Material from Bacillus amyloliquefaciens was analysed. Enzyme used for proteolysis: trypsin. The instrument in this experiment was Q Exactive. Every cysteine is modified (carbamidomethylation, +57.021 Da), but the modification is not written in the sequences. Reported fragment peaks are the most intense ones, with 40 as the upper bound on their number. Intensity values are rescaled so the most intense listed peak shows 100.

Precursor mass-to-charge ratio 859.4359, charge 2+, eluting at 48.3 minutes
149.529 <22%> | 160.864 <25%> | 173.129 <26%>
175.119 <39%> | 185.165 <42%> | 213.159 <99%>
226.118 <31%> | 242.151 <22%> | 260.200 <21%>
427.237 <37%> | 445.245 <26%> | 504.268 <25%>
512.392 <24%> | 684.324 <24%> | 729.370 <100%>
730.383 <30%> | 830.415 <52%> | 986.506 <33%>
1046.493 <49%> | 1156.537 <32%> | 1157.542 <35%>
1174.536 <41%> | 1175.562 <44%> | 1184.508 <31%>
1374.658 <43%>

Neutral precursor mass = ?
The m/z less the proton mass (1.00728), all multiplied by 2, is 1716.857 Da.

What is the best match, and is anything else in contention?
  VLMTVQTDTPQDEIK 0.99

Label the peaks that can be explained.
a2+ 185.17; b2+ 213.16; internal PQ 226.12; y2+ 260.20; b4-H2O+ 427.24; b4+ 445.25; y4+ 504.27; y6+ 729.37; y7+ 830.42; y9+ 1046.49; y10-H2O+ 1156.54; y10-NH3+ 1157.54; y10+ 1174.54; y12+ 1374.66

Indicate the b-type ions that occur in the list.
b2 and b4.

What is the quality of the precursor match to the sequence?
Computed m/z 859.4375, giving -1.8 ppm error.